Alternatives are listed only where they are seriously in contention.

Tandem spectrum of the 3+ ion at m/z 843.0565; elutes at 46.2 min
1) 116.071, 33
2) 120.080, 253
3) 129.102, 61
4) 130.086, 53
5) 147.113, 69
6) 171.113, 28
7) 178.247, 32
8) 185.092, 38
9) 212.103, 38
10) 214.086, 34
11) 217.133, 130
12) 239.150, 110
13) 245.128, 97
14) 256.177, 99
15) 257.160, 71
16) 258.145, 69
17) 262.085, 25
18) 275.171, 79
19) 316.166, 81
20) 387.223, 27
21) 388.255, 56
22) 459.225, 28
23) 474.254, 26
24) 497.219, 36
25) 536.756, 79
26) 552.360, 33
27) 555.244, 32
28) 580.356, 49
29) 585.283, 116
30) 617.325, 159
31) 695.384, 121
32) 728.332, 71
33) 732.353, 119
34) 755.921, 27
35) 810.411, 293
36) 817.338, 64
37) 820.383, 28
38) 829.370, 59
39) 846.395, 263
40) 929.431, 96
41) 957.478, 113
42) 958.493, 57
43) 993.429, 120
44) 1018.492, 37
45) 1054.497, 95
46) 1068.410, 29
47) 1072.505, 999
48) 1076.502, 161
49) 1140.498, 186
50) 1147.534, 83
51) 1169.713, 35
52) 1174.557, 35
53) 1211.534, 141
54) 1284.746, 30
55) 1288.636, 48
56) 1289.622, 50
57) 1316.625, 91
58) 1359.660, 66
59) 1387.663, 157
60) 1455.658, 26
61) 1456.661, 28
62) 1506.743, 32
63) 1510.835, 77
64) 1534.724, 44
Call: VRPNIDDFDPFAFM(+15.99)NDGGDIQK (near certain)
PTMs: oxidation on M14
Molecular formula: C111H163N29O37S
Explained intensity: 88%
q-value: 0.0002
Precursor neutral mass: 2526.148 Da
Order not fixed by the main ion series: V1-R2, P3-I5, G17-D19
Ion assignments:
120.08  b2-NH3++
129.10  y1-H2O
130.09  y1-NH3
147.11  y1
212.10  internal-PN
217.13  internal-PF-CO
239.15  b2-NH3
245.13  internal-PF
256.18  b2
257.16  y2-H2O
258.15  y2-NH3
262.09  internal-M(+15.99)N
275.17  y2
316.17  internal-PFA
388.26  y3
497.22  y9++
536.76  b9++
552.36  a5
555.24  internal-PNIDD
580.36  b5
585.28  b10++
617.33  y6
695.38  b6
728.33  y13++
732.35  y7
810.41  b7
829.37  y8-NH3
846.40  y8
929.43  y9-CH4SO
957.48  b8
993.43  y9
1054.50  b9-H2O
1072.51  b9
1076.50  y10-CH4SO
1140.50  y10
1147.53  y11-CH4SO
1211.53  y11
1288.64  a11
1316.63  b11
1359.66  a12
1387.66  b12
1455.66  y13
1456.66  y13 isotope
1506.74  a13
1534.72  b13

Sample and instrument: Derived from Prevotella intermedia ATCC 25611 = DSM 20706. Conditions of this sample: strain: ATCC 25611. enzyme=trypsin. Measured on Orbitrap Fusion Lumos.